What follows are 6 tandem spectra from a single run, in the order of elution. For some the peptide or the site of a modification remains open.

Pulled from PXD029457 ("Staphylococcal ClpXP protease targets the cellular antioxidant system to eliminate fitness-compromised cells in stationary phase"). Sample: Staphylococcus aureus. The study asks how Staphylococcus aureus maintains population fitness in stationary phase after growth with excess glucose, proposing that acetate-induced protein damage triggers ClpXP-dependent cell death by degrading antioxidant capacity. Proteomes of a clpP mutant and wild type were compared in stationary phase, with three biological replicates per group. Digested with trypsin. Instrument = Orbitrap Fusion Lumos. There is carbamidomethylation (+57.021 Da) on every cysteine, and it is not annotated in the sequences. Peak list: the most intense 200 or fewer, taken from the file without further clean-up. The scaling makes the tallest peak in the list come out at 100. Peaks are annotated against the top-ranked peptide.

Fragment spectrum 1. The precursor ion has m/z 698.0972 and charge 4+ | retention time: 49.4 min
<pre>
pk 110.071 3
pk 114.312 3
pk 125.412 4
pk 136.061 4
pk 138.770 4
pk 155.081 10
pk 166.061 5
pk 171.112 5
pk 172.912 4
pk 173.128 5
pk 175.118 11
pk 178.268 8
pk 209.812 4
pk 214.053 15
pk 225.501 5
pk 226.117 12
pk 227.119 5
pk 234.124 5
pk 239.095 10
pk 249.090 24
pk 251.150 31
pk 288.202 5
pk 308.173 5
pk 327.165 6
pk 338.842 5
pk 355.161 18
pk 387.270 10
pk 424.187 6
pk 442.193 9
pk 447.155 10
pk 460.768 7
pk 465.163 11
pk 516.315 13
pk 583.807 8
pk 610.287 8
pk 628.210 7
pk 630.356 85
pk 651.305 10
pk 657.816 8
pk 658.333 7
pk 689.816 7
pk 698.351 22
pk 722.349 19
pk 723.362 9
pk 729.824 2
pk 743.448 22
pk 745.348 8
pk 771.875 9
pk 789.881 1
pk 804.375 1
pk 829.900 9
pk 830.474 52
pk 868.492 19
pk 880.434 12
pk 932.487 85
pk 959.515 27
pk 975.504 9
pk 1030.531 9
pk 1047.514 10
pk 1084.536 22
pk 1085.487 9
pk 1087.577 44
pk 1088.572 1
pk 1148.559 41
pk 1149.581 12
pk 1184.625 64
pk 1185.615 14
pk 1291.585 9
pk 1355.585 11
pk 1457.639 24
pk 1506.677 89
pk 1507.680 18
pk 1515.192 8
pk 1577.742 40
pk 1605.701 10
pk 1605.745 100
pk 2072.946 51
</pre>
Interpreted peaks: 110.071 (imm(H)) | 155.081 (internal PG) | 171.112 (internal IG) | 175.118 (y1) | 226.117 (internal PGA) | 227.119 (internal PGA M+1) | 251.150 (b2) | 288.202 (y2) | 308.173 (b3) | 355.161 (internal PGAE) | 387.270 (y3) | 442.193 (internal PGAES) | 516.315 (y4) | 583.807 (y11-H2O^2) | 610.287 (b6) | 630.356 (y5) | 743.448 (y6) | 830.474 (y7) | 959.515 (y8) | 975.504 (b11-H2O) | 1087.577 (y10) | 1088.572 (y10 M+1) | 1184.625 (y11) | 1506.677 (b15) | 1507.680 (b15 M+1) | 1577.742 (a16) | 1605.745 (b16)
Best candidate: LHGQSSIGVGGHM[Oxidation]NDVPGAESINEVLR
Est. probability: 99%
Modified residues: oxidation on M13 | Precursor neutral mass: 2788.360 Da

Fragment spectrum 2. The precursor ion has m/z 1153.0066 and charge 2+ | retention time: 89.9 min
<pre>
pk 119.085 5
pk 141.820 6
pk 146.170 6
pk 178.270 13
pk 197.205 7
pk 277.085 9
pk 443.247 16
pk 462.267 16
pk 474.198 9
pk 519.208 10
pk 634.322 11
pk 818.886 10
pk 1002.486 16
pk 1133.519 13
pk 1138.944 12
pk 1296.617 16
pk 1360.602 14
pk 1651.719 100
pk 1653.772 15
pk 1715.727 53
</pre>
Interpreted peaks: 443.247 (b4) | 462.267 (y4) | 519.208 (internal PEEY) | 634.322 (y6) | 1360.602 (y12) | 1651.719 (y15-CH4SO) | 1715.727 (y15)
Best candidate: VTIEM[Oxidation]PEEYM[Oxidation]GDIMGDVTSR
Est. probability: 50%
Alternative assignments: VTIEM[Oxidation]PEEYMGDIM[Oxidation]GDVTSR (prob. 40%)
The doubt is over which residue is modified.
Precursor neutral mass: 2303.999 Da

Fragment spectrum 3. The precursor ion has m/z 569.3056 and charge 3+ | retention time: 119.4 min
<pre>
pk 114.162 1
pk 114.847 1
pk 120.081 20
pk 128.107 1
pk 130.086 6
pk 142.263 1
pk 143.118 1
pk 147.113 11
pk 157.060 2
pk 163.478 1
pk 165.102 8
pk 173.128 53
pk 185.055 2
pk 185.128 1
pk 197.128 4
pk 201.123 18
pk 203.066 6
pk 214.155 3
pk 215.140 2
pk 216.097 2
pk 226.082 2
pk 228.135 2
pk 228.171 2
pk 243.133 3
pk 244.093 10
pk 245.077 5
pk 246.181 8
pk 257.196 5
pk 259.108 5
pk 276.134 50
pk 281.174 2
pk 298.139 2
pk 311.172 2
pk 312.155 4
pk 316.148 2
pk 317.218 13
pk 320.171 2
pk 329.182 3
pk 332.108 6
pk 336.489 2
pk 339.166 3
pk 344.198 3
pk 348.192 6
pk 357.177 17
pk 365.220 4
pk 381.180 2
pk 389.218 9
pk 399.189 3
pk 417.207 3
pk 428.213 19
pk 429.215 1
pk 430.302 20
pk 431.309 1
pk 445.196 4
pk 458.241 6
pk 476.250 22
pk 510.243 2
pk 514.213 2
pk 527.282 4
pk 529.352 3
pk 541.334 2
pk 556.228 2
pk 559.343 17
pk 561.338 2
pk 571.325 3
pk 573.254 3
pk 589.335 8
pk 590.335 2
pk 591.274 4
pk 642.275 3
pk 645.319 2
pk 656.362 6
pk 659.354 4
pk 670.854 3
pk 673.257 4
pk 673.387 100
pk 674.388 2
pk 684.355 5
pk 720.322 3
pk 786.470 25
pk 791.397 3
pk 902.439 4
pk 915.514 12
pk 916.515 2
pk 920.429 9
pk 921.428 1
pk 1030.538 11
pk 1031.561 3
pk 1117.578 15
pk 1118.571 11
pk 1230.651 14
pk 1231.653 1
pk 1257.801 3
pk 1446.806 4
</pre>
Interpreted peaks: 120.081 (imm(F)) | 130.086 (y1-NH3) | 147.113 (y1) | 173.128 (a2) | 185.055 (internal SD-H2O) | 185.128 (internal LA) | 201.123 (b2) | 203.066 (internal SD) | 215.140 (internal EI-CO) | 216.097 (internal NE-CO) | 226.082 (internal NE-H2O) | 228.135 (internal IN) | 228.171 (y2-H2O) | 243.133 (internal EI) | 244.093 (internal NE) | 245.077 (internal DE) | 246.181 (y2) | 276.134 (internal FQ) | 298.139 (internal ISD-H2O) | 311.172 (internal QIS-H2O) | 316.148 (internal ISD) | 317.218 (y3) | 329.182 (internal QIS) | 332.108 (internal SDE) | 339.166 (internal EIN-H2O) | 348.192 (b3) | 357.177 (internal EIN) | 389.218 (internal IFQ) | 428.213 (internal NELA) | 429.215 (internal NELA M+1) | 430.302 (y4) | 431.309 (y4 M+1) | 445.196 (internal ISDE) | 458.241 (b4-H2O) | 476.250 (b4) | 541.334 (y5-H2O) | 559.343 (y5) | 561.338 (a5) | 571.325 (b5-H2O) | 589.335 (b5) | 590.335 (b5 M+1) | 656.362 (y6-NH3) | 670.854 (y12-H2O^2) | 673.387 (y6) | 674.388 (y6 M+1) | 786.470 (y7) | 791.397 (b7) | 915.514 (y8) | 916.515 (y8 M+1) | 920.429 (b8) | 921.428 (b8 M+1) | 1030.538 (y9) | 1117.578 (y10) | 1230.651 (y11) | 1231.653 (y11 M+1)
Best candidate: SIFQISDEINELAVK
Est. probability: 99%
Modified residues: none | Species: Staphylococcus aureus | Precursor neutral mass: 1704.895 Da

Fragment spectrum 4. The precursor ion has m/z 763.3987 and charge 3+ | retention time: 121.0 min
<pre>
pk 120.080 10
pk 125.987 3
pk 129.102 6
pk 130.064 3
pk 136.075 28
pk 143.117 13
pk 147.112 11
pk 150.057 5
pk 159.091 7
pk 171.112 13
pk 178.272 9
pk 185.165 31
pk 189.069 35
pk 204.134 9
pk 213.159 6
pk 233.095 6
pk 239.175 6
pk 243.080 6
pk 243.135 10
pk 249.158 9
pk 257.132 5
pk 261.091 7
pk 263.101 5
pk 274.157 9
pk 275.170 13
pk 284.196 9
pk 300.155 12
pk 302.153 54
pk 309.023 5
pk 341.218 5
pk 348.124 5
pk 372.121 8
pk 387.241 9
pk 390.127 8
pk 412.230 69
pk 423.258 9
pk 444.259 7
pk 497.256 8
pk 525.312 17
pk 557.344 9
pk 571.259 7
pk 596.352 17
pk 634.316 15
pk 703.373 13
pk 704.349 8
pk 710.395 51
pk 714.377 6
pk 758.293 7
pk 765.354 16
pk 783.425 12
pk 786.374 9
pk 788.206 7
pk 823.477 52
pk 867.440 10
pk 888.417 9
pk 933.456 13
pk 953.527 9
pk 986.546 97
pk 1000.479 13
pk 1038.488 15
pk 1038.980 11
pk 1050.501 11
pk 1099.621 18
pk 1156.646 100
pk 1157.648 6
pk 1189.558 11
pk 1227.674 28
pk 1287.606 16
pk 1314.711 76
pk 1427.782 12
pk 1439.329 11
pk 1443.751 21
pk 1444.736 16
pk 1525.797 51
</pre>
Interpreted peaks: 129.102 (y1-H2O) | 136.075 (imm(Y)) | 143.117 (internal GI-CO) | 147.112 (y1) | 171.112 (internal GI) | 189.069 (b2) | 204.134 (y2) | 233.095 (internal EM-CO) | 243.080 (internal EM-H2O) | 243.135 (internal IE) | 261.091 (internal EM) | 274.157 (a3) | 275.170 (y3) | 284.196 (internal GIL) | 300.155 (internal GIE) | 302.153 (b3) | 341.218 (internal GILG) | 348.124 (internal MES) | 412.230 (y4) | 525.312 (y5) | 596.352 (y6) | 710.395 (y7) | 714.377 (b7) | 823.477 (y8) | 986.546 (y9) | 1099.621 (y10) | 1156.646 (y11) | 1157.648 (y11 M+1) | 1189.558 (b12) | 1227.674 (y12) | 1314.711 (y13) | 1443.751 (y14)
Best candidate: MGILGIEMESAGLYLNAIHAGK
Est. probability: 99%
Modified residues: none | Precursor neutral mass: 2287.174 Da

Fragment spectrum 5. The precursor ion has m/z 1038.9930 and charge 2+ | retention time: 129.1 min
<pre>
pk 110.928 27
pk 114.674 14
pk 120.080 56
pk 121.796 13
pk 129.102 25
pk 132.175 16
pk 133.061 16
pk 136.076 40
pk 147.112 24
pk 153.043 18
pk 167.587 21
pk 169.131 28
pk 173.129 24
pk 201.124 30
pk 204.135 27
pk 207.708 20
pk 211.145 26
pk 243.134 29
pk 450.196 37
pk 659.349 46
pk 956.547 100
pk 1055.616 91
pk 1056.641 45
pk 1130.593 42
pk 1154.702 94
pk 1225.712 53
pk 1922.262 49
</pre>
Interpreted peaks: 659.349 (y5) | 956.547 (y8) | 1055.616 (y9) | 1154.702 (y10) | 1225.712 (y11)
Best candidate: DM[Oxidation]DDEETAVVALIENIQR
Est. probability: 90%
Modified residues: oxidation on M2 | Precursor neutral mass: 2075.971 Da

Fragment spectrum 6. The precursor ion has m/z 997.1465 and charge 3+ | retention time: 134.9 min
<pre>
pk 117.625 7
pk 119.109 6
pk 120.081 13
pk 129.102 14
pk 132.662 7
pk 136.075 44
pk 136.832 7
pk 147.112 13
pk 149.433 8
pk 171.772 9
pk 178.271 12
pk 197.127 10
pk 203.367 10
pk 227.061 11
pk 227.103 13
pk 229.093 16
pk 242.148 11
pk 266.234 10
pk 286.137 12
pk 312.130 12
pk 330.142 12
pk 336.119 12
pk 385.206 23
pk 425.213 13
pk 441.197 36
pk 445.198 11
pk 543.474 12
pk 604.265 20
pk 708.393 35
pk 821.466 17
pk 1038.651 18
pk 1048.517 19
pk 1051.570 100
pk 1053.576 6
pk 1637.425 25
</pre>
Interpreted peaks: 120.081 (imm(F)) | 129.102 (y1-H2O) | 136.075 (imm(Y)) | 147.112 (y1) | 227.103 (internal PE) | 229.093 (b2) | 312.130 (b3-H2O) | 330.142 (b3) | 336.119 (internal GDY) | 425.213 (b4-H2O) | 441.197 (internal DPEV) | 604.265 (internal PEVDY) | 708.393 (y6) | 1051.570 (y9)
Best candidate: NNTLETFDATDPEVDYITEIGDYLLK
Est. probability: 60%
Alternative assignments: another sequence or form (prob. 40%)
Precursor neutral mass: 2988.418 Da